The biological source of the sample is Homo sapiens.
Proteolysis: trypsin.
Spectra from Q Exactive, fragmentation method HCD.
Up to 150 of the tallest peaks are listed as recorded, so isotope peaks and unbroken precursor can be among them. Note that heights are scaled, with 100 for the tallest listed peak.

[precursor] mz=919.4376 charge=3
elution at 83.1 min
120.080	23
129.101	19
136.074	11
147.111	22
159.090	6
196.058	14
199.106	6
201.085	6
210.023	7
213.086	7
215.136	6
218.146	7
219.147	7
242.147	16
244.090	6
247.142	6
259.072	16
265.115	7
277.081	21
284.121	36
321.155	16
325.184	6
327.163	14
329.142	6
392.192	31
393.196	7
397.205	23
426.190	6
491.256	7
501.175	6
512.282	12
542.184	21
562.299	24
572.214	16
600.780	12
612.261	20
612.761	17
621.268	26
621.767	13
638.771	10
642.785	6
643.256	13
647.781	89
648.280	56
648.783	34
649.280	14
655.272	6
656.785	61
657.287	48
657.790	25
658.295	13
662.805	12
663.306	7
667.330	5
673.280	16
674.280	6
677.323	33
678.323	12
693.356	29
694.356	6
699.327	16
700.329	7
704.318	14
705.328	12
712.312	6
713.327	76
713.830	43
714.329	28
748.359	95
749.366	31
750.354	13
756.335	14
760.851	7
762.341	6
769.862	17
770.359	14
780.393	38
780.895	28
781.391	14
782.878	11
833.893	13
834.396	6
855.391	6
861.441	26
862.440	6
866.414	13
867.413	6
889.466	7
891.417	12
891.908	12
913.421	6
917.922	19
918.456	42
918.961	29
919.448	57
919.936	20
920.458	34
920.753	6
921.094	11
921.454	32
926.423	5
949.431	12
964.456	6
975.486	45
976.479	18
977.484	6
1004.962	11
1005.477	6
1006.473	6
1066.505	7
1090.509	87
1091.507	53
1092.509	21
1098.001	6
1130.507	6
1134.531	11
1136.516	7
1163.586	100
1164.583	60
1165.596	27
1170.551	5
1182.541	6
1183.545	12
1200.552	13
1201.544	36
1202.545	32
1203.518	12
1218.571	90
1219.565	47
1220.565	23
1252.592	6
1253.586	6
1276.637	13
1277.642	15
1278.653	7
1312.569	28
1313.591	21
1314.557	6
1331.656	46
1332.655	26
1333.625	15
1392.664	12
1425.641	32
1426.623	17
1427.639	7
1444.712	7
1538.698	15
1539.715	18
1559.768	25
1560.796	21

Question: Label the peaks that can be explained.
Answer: 748.36 is y8, 1218.57 is y12, 647.78 is b14-H2O^2, 1090.51 is y11, 713.33 is b15^2, 656.79 is b14^2, 648.28 is b14-H2O^2 isotope, 1091.51 is y11 isotope, 657.29 is b14^2 isotope, 1219.57 is y12 isotope, 1331.66 is y13, 975.49 is y10, 713.83 is b15^2 isotope, 1201.54 is y12-NH3, 648.78 is b14-H2O^2 2nd isotope, 677.32 is y7, 1202.55 is y12-NH3 isotope, 1425.64 is b15, 749.37 is y8 isotope, 392.19 is y4, 1312.57 is b14, 714.33 is b15^2 2nd isotope, 1332.66 is y13 isotope, 861.44 is y9, 621.27 is b13^2, 657.79 is b14^2 2nd isotope, 562.30 is y6, 1220.57 is y12 2nd isotope, 147.11 is y1, 1092.51 is y11 2nd isotope, 612.26 is b13-H2O^2, 129.10 is y1-H2O, 769.86 is b16^2, 612.76 is b13-H2O^2 isotope, 242.15 is int(LQ), 321.16 is y3, 770.36 is b16^2 isotope, 704.32 is b15-H2O^2, 327.16 is b4, 649.28 is b14-H2O^2 3rd isotope, 621.77 is b13^2 isotope, 1200.55 is y12-H2O, 658.30 is b14^2 3rd isotope, 833.89 is b17^2, 600.78 is y12-H2O^2, 891.42 is b18^2, 678.32 is y7 isotope, 1004.96 is b20^2, 393.20 is y4 isotope, 491.26 is y5, 218.15 is y2, 426.19 is b9^2, 862.44 is y9 isotope, 834.40 is y25^3, 964.46 is b10, 199.11 is b2, 913.42 is precursor-H2O^3, 244.09 is int(QD), 325.18 is int(PGAV), 1098.00 is b22^2

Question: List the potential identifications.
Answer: TPGAVNACHLSCSALLQDNIADAVACAK (almost certain)